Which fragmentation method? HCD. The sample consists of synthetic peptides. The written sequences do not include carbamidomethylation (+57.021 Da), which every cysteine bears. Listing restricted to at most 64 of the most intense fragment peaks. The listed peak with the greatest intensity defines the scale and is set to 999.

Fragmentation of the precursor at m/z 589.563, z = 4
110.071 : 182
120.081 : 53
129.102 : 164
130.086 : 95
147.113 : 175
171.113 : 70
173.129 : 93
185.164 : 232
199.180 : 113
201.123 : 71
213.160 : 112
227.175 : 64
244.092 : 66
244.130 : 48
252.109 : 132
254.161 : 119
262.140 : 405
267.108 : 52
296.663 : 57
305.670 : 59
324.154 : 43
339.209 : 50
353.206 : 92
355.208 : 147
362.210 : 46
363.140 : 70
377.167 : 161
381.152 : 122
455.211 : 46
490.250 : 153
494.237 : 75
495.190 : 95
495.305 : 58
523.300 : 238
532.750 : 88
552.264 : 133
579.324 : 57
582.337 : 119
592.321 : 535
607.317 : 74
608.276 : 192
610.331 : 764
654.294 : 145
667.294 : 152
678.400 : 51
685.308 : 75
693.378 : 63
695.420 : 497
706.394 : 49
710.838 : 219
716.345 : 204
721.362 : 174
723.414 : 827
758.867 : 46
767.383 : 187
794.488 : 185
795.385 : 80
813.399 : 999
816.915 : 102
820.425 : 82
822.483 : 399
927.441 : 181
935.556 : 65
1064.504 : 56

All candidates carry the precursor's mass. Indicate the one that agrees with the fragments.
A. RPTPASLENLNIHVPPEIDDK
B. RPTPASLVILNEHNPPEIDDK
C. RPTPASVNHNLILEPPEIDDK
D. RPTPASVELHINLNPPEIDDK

Choice B, RPTPASLVILNEHNPPEIDDK. Matched fragment ions of the b and y series: 14 for A, 21 for B, 11 for C and 12 for D.

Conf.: very strong, 99%
Fragment matches:
147.113  y1
262.140  y2
377.167  y3
490.250  y4
716.345  y6
813.399  y7
927.441  y8
1064.504  y9
532.750  y9^2
654.294  y11^2
710.838  y12^2
767.383  y13^2
816.915  y14^2
254.161  b2
355.208  b3
523.300  b5
610.331  b6
305.670  b6^2
723.414  b7
362.210  b7^2
822.483  b8
129.102  y1-H2O
130.086  y1-NH3
244.130  y2-H2O
795.385  y7-H2O
758.867  y13-NH3^2
592.321  b6-H2O
296.663  b6-H2O^2
706.394  b7-NH3
353.206  b7-H2O^2
495.305  a5
582.337  a6
695.420  a7
794.488  a8
173.129  int. SL-CO
185.164  int. LV-CO
199.180  int. IL-CO
201.123  int. SL
213.160  int. LV
227.175  int. IL
244.092  int. NE
252.109  int. HN
267.108  int. EH
324.154  int. PPE
363.140  int. NEH-H2O
381.152  int. NEH
455.211  int. PEID
494.237  int. LNEH
552.264  int. PPEID
667.294  int. PPEIDD
110.071  imm H